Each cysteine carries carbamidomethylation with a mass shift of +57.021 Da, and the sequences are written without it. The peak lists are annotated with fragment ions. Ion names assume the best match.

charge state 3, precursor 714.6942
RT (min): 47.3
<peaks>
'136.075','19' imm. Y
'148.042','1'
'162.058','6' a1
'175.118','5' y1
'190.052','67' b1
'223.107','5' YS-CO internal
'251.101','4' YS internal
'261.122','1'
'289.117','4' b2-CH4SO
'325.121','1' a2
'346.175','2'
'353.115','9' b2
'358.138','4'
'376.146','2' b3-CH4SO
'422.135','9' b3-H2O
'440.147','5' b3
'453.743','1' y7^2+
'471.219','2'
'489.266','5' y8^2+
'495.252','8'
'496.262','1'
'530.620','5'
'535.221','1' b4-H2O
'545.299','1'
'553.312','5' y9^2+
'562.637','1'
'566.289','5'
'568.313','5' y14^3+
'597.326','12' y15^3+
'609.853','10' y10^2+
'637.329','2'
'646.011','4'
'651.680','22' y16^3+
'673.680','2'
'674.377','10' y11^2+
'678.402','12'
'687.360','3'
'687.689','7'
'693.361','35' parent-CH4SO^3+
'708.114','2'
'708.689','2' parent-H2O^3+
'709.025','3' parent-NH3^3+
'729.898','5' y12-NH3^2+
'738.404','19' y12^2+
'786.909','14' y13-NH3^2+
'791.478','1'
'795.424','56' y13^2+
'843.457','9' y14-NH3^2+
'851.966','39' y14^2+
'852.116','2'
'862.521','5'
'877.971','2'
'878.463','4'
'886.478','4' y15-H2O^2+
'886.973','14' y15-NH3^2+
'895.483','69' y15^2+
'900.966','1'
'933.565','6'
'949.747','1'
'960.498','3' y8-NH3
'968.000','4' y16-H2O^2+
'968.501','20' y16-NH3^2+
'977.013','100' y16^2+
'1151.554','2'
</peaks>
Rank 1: (ac)-M(ox)YSLNQEIKAFSRNNLR
Confidence in the match: firm
Could also be: n/a
Mods: acetylation on the N-terminus and oxidation on M1
Elemental formula: C92H148N28O29S
Calculated monoisotopic mass: 2141.0688 Da
Explained intensity: 87%
Backbone bonds with an ion: 11 of 16

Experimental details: organism=Homo sapiens. Proteolysis was carried out with trypsin. The method of fragmentation was HCD.